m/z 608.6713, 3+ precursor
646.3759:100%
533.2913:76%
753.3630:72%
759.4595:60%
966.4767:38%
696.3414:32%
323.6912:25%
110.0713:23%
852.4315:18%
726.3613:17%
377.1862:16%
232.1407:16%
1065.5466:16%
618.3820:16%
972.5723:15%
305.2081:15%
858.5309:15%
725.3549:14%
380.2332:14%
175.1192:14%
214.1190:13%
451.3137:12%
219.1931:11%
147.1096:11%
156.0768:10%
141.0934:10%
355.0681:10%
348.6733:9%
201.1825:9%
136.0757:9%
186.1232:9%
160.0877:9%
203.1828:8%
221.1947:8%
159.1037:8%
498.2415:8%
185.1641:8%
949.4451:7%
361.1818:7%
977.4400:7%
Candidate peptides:
* [iTRAQ8plex]-GGNLLVNVGPTHEGR, 99%
Modified residues: an iTRAQ 8-plex tag on the N-terminus
Precursor error: -2.0 ppm
Backbone bonds with an ion: 11 of 14
Protein: Putative alpha-L-fucosidase (C7M84_020018, A0A3R7LT31)
Protein positions: 315-329
Species: Penaeus vannamei
Order not shown by the fragments: G1-N3, P10-T11
Annotation: {"110.0713": "imm(H)", "175.1192": "y1", "186.1232": "internal-VN-CO", "214.1190": "internal-VN", "232.1407": "y2", "348.6733": "y6++", "361.1818": "y3", "377.1862": "y7++", "498.2415": "y4", "533.2913": "b3", "646.3759": "b4", "696.3414": "y6", "753.3630": "y7", "759.4595": "b5", "852.4315": "y8", "858.5309": "b6", "949.4451": "y9-NH3", "966.4767": "y9", "972.5723": "b7", "1065.5466": "y10"}

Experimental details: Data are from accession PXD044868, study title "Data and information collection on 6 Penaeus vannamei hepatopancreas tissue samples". Origin (species): Penaeus vannamei. Experimental condition: material: hepatopancreas; treatment: white spot syndrome virus infection; time: 12 h post infection. Enzymatic digestion was performed using trypsin. The spectra were recorded on Q Exactive HF.